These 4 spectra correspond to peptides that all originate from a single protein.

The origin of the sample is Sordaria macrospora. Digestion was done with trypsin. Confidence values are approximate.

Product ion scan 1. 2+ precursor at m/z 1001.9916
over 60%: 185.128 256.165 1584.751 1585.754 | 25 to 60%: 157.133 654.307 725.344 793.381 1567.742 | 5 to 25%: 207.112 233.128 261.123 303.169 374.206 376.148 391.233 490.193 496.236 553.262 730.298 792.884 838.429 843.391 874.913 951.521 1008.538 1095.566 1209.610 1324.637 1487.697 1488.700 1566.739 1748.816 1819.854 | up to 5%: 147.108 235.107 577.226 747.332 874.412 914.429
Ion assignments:
157.133,a2
185.128,b2
207.112,AY-CO internal
233.128,YP-CO internal
235.107,AY internal
256.165,b3
261.123,YP internal
376.148,PYD internal
490.193,PYDN internal
496.236,y4
553.262,y5
577.226,PYDNS internal
654.307,y6
725.344,y7
792.884,y15++
838.429,y8
874.412,y16++
951.521,y9
1008.538,y10
1095.566,y11
1209.610,y12
1324.637,y13
1487.697,y14
1488.700,y14 13C
1566.739,y15-H2O
1584.751,y15
1585.754,y15 13C
Proposed peptide: AIAYPYDNSGLLATGGYEK [99%]

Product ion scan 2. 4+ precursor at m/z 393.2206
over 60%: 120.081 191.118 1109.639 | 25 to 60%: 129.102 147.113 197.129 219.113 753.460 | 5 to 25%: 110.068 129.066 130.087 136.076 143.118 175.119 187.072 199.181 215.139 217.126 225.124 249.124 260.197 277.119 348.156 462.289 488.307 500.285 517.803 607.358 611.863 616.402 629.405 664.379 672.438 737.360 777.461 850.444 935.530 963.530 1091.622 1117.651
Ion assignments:
120.081,imm F
129.102,y1-H2O
130.087,y1-NH3
147.113,y1
187.072,GE internal
191.118,a2
219.113,b2
249.124,FE-CO internal
260.197,y2
277.119,FE internal
348.156,b3
462.289,y8++
488.307,y4
500.285,y13+++
517.803,y9-H2O++
611.863,y11++
616.402,y5
753.460,y6
1091.622,y10-H2O
1109.639,y10
Proposed peptide: AFEIGEGIHKDIIK [99%]

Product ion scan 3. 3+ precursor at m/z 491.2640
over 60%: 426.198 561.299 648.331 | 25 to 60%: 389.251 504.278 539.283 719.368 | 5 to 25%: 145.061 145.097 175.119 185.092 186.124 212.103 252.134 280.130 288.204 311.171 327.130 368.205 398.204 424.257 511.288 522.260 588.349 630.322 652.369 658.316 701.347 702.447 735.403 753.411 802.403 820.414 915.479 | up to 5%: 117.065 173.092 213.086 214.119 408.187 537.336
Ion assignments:
117.065,SG-CO internal
145.061,SG internal
145.097,TA-CO internal
173.092,TA internal
175.119,y1
185.092,a2
186.124,y3-H2O++
212.103,PN internal
213.086,b2
214.119,NV internal
288.204,y2
311.171,PNV internal
327.130,b3
389.251,y3
398.204,a4
408.187,b4-H2O
424.257,PNVI internal
426.198,b4
504.278,y4
511.288,a5
522.260,b5-NH3
537.336,PNVII internal
539.283,b5
561.299,y5
630.322,y6-H2O
648.331,y6
652.369,b6
719.368,y7
735.403,b7-H2O
753.411,b7
802.403,y8-H2O
820.414,y8
Proposed peptide: DPNVIITASGDTLR [99%]

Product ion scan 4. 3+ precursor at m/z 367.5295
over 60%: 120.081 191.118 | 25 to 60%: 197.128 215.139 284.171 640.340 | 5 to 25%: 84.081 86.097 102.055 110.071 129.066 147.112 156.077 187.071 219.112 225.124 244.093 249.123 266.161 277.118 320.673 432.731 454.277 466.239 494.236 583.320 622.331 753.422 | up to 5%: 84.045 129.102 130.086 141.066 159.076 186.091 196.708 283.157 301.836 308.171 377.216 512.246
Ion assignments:
84.045,imm E-H2O
84.081,imm K-NH3
86.097,imm L/I
102.055,imm E
110.071,imm H
120.081,imm F
129.102,y1-H2O
130.086,y1-NH3
147.112,y1
159.076,GE-CO internal
187.071,GE internal
191.118,a2
219.112,b2
244.093,GEG internal
249.123,FE-CO internal
266.161,y2-H2O
277.118,FE internal
283.157,y5-H2O++
284.171,y2
308.171,GIH internal
320.673,y6++
377.216,y7++
432.731,y8-H2O++
454.277,y4
583.320,y5
622.331,y6-H2O
640.340,y6
753.422,y7
Proposed peptide: AFEIGEGIHK [99%]

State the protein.
Serine-threonine kinase receptor-associated protein (SMACR_01566, A0A8S8ZWS6).

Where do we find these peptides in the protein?
AIAYPYDNSGLLATGGYEK (110-128), AFEIGEGIHK (159-168), AFEIGEGIHKDIIK (159-172), DPNVIITASGDTLR (179-192).

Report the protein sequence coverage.
Together they cover 47 out of 352 residues (13%).